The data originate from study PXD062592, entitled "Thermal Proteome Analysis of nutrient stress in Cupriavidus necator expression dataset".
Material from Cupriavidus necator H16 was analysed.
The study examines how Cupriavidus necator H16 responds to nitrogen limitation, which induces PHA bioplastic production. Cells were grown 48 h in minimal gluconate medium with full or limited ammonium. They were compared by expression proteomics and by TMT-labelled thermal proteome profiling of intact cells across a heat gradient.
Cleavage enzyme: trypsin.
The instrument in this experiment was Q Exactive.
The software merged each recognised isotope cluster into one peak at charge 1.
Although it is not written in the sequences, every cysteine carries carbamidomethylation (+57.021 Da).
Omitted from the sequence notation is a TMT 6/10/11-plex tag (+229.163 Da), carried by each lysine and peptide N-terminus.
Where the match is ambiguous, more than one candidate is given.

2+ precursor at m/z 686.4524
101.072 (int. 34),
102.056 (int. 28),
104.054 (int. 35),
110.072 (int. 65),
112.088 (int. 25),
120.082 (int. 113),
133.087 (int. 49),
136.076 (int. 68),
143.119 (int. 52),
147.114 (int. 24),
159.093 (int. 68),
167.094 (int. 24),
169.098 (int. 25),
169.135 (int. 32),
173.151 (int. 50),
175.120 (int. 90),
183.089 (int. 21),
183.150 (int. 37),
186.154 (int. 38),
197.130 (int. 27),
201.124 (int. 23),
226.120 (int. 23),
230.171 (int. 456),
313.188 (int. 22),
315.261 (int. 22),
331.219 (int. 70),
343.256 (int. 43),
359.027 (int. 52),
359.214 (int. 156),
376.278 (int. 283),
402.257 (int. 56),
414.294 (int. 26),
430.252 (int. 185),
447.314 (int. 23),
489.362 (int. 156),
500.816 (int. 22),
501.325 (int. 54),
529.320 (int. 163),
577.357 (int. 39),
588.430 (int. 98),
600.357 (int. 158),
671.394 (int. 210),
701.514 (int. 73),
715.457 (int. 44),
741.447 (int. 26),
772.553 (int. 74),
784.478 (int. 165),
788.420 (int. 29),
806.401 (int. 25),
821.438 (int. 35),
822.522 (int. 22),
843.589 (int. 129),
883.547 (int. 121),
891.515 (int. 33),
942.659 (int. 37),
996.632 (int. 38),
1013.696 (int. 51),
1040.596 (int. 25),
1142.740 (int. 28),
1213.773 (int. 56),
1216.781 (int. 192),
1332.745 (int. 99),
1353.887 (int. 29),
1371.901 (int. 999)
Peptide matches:
- EAVAALVLK	secure
Chemical formula: C58[13C]8H116N12[15N]2O16; Monoisotopic mass: 1370.8903 Da; Error: -0.0 ppm; Cleavages seen: 8 of 8; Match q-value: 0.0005; Source protein: Nitrate transport permease protein NrtB (nrtB, A0A1K0IJC9); Protein positions: 44-52; Neutral mass: 1370.890 Da; Order taken from the database: none
Peak labels:
376.278  y1
489.362  y2
588.430  y3
701.514  y4
772.553  y5
843.589  y6
942.659  y7
1013.696  y8
359.214  b1
430.252  b2
529.320  b3
600.357  b4
671.394  b5
784.478  b6
883.547  b7
996.632  b8
331.219  a1
402.257  a2
501.325  a3
1371.901  precursor
313.188  internal AVAA
102.056  imm(E)
230.171  intact tag